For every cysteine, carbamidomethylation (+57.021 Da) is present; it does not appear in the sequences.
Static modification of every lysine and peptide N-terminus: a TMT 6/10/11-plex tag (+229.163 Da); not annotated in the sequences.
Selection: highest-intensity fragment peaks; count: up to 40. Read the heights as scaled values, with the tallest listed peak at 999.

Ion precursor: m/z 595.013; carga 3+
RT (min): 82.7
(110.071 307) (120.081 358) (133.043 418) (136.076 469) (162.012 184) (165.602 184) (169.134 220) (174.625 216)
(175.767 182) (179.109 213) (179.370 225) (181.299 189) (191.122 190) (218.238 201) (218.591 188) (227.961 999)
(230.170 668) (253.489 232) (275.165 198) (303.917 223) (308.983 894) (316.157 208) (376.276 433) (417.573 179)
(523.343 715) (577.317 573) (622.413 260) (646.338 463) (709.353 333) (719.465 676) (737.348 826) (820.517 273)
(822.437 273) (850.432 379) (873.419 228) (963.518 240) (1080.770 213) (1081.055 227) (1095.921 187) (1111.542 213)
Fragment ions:
376.276	y1
523.343	y2
622.413	y3
719.465	y4
820.517	y5
577.317	b3
737.348	b4
850.432	b5
963.518	b6
709.353	a4
822.437	a5
120.081	imm. F
133.043	imm. C(cam)
136.076	imm. Y
230.170	whole tag
Suggested sequence: SPYCILTPVFK
P(correct): 99%
Modifications: only the fixed ones
Chemical formula: C79[13C]8H137N15[15N]2O20S
Calculated monoisotopic mass: 1782.0156 Da
Share of listed intensity explained: 50%
Protein match: Nuclear pore complex protein Nup50 (Nup50, Q7K0D8)
Protein positions: 217-227
Neutral mass: 1782.017 Da
Residues whose order the peaks leave open: S1-Y3

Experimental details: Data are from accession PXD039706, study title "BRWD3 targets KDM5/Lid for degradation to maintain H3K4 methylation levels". Species sampled: Drosophila melanogaster. Conditions of this sample: material: embryos; time: 18-24 h after egg laying; extract: anti-HA immunoprecipitation; mixed conditions: BRWD3-HA IP and Oregon-R control IP, 3 replicates each. Protein digestion was performed with trypsin. The mass spectrometer used was Orbitrap Fusion, with HCD as the fragmentation method.